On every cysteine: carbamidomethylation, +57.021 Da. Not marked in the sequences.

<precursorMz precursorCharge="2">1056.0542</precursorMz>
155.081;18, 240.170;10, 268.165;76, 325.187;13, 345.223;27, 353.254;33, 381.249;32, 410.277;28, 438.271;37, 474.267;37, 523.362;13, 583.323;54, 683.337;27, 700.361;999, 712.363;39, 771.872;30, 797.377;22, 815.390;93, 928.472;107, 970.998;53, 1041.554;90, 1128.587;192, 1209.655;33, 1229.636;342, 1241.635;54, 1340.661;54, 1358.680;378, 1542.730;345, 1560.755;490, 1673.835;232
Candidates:
1. GIPGLLW(+15.99)ETSLLDPEEGIR | very likely
Modifications: oxidation on W7
Molecular formula: C95H151N23O31
Error: -0.4 ppm
Source protein: Citrate synthase (PPAR00522_LOCUS15355, A0A6U0X887)
Precursor neutral mass: 2110.094 Da
Assignments:
- 155.081: int. PG
- 240.170: a3
- 268.165: b3
- 325.187: b4
- 345.223: y3
- 381.249: int. IPGL
- 410.277: a5
- 438.271: b5
- 474.267: y4
- 583.323: int. PGLLW(+15.99)
- 683.337: y6-17
- 700.361: y6
- 712.363: int. PGLLW(+15.99)E
- 771.872: y13-18(2+)
- 797.377: y7-18
- 815.390: y7
- 928.472: y8
- 970.998: y17(2+)
- 1041.554: y9
- 1128.587: y10
- 1229.636: y11
- 1340.661: y12-18
- 1358.680: y12
- 1542.730: y13-18
- 1560.755: y13
- 1673.835: y14

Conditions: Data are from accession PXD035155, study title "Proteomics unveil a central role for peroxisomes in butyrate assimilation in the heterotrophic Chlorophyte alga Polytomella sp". The sample under study is from Polytomella sp. SAG 198.80. Conditions of this sample: strain: SAG 198.80; material: cells; medium: HBP medium with butyrate (1 gC/L); time: exponential growth phase. The digestion used trypsin. MS/MS acquired on Q Exactive HF.